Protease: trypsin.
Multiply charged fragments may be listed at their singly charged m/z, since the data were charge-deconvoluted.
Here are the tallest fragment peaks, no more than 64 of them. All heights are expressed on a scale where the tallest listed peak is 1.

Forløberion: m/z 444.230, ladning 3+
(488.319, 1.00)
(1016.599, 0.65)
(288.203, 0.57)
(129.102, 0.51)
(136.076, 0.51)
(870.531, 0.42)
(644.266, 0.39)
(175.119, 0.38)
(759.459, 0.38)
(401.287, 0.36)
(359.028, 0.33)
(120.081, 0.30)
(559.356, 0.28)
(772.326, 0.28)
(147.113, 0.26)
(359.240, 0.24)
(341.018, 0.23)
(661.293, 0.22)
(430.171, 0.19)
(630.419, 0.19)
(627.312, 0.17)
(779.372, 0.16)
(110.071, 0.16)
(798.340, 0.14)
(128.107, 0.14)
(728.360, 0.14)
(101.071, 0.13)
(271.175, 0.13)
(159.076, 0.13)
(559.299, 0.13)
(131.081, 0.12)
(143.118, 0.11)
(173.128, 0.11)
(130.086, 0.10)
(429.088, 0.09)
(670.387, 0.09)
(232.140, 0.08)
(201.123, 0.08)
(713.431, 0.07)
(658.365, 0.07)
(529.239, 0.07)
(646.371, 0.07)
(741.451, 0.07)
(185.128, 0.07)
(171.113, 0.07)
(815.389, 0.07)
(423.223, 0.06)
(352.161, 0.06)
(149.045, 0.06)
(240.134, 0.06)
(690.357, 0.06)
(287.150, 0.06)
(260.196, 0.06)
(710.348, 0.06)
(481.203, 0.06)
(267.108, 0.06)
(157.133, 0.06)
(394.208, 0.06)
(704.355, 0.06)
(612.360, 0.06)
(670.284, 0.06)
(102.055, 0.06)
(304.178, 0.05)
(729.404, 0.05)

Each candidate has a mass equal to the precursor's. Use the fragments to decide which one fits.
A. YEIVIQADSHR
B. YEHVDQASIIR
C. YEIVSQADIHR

YEHVDQASIIR, candidate B.

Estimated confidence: firm
Labelled peaks: imm(Q) 101.071, imm(E) 102.055, imm(H) 110.071, imm(Y) 136.076, y1 175.119, y2-NH3 271.175, y2 288.203, int HVD 352.161, y3 401.287, b3 430.171, int EHVD 481.203, y4 488.319, b4 529.239, y5 559.356, b5 644.266, y6-NH3 670.387, b6 772.326